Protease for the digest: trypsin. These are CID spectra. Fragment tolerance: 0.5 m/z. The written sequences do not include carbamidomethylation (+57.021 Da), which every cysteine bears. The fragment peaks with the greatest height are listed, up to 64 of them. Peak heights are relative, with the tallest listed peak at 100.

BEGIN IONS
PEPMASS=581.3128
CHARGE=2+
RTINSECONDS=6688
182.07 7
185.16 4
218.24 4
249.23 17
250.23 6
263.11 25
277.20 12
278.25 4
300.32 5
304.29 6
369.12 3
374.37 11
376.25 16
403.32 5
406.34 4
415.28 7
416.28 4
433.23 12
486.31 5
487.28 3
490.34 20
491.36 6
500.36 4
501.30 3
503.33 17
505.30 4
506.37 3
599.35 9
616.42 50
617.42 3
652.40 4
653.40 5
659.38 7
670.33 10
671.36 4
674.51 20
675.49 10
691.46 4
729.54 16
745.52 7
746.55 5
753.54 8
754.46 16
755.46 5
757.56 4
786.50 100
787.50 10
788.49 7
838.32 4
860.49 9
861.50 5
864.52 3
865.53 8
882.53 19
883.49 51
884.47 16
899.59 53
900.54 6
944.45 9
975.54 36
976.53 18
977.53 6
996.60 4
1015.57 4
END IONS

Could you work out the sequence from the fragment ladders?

The 2+ precursor at m/z 581.3128 corresponds to a neutral mass of 1160.611 Da.

From the C-terminus, the y series, with water plus one proton (19.018) as its origin:
y2 218.24: +199.22 = a gap consistent with A + K/Q
y 374.37: +156.13 = a gap consistent with R, or G + V
y 503.33: +128.96 = E
y 616.42: +113.09 = L/I
y 729.54: +113.12 = L/I
y 786.50: +56.96 = G
y 899.59: +113.09 = L/I
What remains between the final y ion and the whole peptide (MH+)? 262.03 = a gap consistent with D + F, or D + M(+15.99), or M + M, or V + Y

b-ion ladder, read starting at the N-terminus, from a single proton (1.007):
b2 263.11: +262.10 = a gap consistent with D + F, or D + M(+15.99), or M + M, or V + Y
b3 376.25: +113.14 = L/I
b4 433.23: +56.98 = G
b6 659.38: +226.15 = a gap consistent with E + P, or L/I + L/I
b 944.45: +285.07 = a gap consistent with E + R, or V + W
b 1015.57: +71.12 = A
MH+ less water exceeds the last b ion by 128.04, corresponding to K/Q

From these steps alone: (262.10 Da)LGLLE(156.13 Da)A(K/Q). L = Leu or Ile.

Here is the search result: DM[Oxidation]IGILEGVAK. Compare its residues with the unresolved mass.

262.10 Da is DM[Oxidation], whose residues add up to 262.062.
156.13 Da is GV, whose residues add up to 156.090.
Peptide mass: 1160.611 Da (calculated).

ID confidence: 0.99
Marked peaks: [(218.24, "y2"), (374.37, "y4"), (503.33, "y5"), (616.42, "y6"), (729.54, "y7"), (786.50, "y8"), (899.59, "y9"), (263.11, "b2"), (376.25, "b3"), (433.23, "b4"), (659.38, "b6"), (944.45, "b9"), (1015.57, "b10"), (486.31, "y5-NH3"), (599.35, "y6-NH3"), (882.53, "y9-NH3"), (415.28, "b4-H2O"), (617.42, "y6 13C"), (787.50, "y8 13C"), (900.54, "y9 13C")]